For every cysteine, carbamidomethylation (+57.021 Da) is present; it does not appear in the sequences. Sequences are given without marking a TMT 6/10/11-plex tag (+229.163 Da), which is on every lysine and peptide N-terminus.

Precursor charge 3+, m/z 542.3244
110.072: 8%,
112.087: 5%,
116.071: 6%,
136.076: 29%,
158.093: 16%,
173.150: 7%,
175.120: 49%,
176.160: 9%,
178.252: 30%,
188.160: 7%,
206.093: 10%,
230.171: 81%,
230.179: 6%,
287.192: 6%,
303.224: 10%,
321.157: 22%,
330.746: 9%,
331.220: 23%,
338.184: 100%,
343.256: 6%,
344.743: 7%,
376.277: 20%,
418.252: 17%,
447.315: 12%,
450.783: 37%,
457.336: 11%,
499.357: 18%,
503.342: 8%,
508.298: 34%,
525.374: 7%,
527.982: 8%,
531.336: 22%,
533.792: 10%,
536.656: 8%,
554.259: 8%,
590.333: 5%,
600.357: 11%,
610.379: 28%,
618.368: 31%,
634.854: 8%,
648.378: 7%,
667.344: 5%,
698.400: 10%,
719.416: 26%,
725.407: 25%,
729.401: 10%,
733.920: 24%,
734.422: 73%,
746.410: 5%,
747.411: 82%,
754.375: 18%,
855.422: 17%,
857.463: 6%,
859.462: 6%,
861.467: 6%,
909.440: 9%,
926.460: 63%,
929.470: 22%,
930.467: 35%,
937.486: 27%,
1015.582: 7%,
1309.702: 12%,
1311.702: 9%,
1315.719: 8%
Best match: TKPDDYAK
Match confidence: near certain, 99%
PTMs: only the fixed ones
Calculated mass: 1623.9441 Da
Mass error: +4.5 ppm
Share of listed intensity explained: 27%
Cleavages seen: 6 of 7
Taxon: Desulfitobacterium hafniense
Observed mass: 1623.951 Da
Order not shown by the fragments: P3-D4
Marked peaks: imm(Y) (136.076); tag ion (230.171); a1+ (303.224); b1+ (331.220); b2++ (344.743); y1+ (376.277); y2+ (447.315); b4++ (450.783); b5++ (508.298); y3+ (610.379); y4+ (725.407); y6+ (937.486); b5+ (1015.582)
Looks chimeric with: TSLSEYR [z=2] - y1+ (175.120); y2+ (338.184); b2+ (418.252); b3+ (531.336); y4+ (554.259); b4+ (618.368); y5+ (667.344); b5+ (747.411); y6+ (754.375)

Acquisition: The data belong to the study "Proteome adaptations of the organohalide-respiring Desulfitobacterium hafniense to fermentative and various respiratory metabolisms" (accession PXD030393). The sample analysed here came from Desulfitobacterium hafniense DCB-2. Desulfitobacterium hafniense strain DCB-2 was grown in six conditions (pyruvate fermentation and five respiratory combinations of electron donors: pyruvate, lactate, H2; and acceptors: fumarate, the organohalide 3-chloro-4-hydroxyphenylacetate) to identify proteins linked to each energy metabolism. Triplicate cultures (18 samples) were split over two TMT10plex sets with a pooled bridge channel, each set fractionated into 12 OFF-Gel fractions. Recorded for this sample: strain: DCB-2; material: cells; extract: OFF-Gel peptide fraction; fraction: 03. Protease: trypsin. Instrument used: Orbitrap Fusion Lumos. Fragmentation used: HCD.